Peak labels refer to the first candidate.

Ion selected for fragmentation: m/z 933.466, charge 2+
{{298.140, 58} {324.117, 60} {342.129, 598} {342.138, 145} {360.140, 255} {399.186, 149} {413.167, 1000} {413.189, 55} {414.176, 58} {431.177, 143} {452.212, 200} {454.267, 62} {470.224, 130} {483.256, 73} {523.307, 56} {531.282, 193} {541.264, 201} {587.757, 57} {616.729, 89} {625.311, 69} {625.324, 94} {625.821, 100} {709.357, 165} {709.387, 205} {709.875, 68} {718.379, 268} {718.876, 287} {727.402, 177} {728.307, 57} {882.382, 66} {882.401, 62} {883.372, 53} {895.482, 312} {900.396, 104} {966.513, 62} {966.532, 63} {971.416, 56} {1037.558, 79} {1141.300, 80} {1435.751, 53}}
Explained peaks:
* 531.282 = y5
* 727.402 = y7 +PV
* 895.482 = y9 +PA
* 966.532 = y10 +A
* 1037.558 = y11 +A
* 1435.751 = y15
* 718.379 = y15^2+
* 360.140 = b3 +(ac)-SET
* 431.177 = b4 +A
* 728.307 = b7 +PAE
* 900.396 = b9 +TA
* 971.416 = b10 +A
* 709.387 = y7-H2O
* 625.324 = y13-H2O^2+
* 625.821 = y13-NH3^2+
* 709.357 = y15-H2O^2+
* 709.875 = y15-NH3^2+
* 342.129 = b3-H2O
* 413.167 = b4-H2O
* 882.382 = b9-H2O
* 298.140 = PAE internal
* 399.186 = ETAP internal
* 454.267 = PVEK internal
* 470.224 = PAETA internal
* 541.264 = PAETAA internal
* 718.876 = y15^2+ M+1
Match: (ac)-SETAPAETAAPAPVEKSPA
Chance of being right: 0.90
Next best: n/a
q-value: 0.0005; Residues whose order the peaks leave open: S1-T3, P5-E7, P11-A12, P13-V14, E15-A19

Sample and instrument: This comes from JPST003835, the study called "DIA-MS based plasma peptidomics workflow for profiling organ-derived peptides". The sample is from Mus musculus. Conditions of this sample: material: plasma; extract: endogenous peptide extract. Proteolytic digestion was not part of the sample preparation. Tandem mass spectra were obtained on timsTOF HT.